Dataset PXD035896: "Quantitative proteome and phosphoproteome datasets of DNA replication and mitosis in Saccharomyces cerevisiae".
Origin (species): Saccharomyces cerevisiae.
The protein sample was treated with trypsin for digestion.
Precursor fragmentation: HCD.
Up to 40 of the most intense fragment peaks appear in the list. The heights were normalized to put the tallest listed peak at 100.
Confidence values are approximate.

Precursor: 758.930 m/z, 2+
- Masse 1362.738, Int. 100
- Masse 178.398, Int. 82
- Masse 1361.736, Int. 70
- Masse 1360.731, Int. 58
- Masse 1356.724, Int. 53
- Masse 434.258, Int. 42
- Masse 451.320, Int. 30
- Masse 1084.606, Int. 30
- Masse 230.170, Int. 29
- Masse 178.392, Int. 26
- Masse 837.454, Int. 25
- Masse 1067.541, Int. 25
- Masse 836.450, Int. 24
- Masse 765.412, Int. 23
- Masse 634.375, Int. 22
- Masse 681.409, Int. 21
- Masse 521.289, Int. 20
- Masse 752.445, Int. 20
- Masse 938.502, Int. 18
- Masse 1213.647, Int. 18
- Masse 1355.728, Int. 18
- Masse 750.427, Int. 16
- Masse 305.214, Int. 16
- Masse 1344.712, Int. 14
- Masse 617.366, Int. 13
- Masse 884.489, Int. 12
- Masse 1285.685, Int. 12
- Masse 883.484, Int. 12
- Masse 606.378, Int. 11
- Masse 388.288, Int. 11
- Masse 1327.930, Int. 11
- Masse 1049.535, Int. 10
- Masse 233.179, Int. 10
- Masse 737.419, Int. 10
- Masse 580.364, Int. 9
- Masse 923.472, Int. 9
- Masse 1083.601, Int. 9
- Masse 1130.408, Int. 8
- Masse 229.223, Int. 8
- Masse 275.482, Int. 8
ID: (tmtpro)-ESLMATEK(tmtpro)
Confidence in the match: firm
Intensity explained: 32%; Bond coverage: 7 of 7; Protein: Cytochrome c oxidase subunit 13, mitochondrial (COX13, P32799); Organism: Saccharomyces cerevisiae; Neutral mass: 1515.845 Da; Residues whose order the peaks leave open: none
Assigned peaks: b1 434.26, y1 451.32, b5+i 837.45, b5 836.45, b4 765.41, b3 634.38, y3 681.41, b2 521.29, y4 752.45, whole tag 305.21, y5+i 884.49, y5 883.48, a3 606.38, a4 737.42, y2 580.36, y7 1083.60